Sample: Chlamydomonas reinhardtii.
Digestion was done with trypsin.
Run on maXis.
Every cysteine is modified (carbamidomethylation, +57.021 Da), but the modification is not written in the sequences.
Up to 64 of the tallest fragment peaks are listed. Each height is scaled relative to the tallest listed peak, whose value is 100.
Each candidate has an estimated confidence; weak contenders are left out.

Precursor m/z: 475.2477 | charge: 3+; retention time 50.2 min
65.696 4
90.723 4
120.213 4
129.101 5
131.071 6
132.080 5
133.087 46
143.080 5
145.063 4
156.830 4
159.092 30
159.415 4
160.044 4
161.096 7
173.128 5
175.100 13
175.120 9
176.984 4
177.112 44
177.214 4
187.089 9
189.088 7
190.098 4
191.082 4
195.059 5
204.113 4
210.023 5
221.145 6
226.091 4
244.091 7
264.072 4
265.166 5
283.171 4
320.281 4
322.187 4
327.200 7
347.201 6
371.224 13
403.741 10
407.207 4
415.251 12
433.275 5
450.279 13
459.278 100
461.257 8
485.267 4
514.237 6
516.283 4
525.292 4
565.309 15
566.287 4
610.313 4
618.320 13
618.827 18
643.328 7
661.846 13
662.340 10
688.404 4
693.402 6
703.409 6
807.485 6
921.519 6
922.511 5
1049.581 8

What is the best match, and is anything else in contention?
TSWQDLKDKFR (prob. 99%)

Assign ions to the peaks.
m/z 159.092: Imm-W
m/z 175.120: y1
m/z 189.088: b2
m/z 322.187: y2
m/z 347.201: y5²⁺
m/z 403.741: y6²⁺
m/z 450.279: y3
m/z 461.257: y7²⁺
m/z 516.283: y8-H2O²⁺
m/z 525.292: y8²⁺
m/z 565.309: y4
m/z 618.320: y9²⁺
m/z 618.827: y9²⁺ iso1
m/z 661.846: y10²⁺
m/z 693.402: y5
m/z 921.519: y7
m/z 1049.581: y8

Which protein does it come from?
Gbp1p (GBP1, Q39568), residues 22 to 32.

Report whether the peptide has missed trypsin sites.
The missed-cleavage count is 2, with no cut after K7 and K9.

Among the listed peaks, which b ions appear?
b2.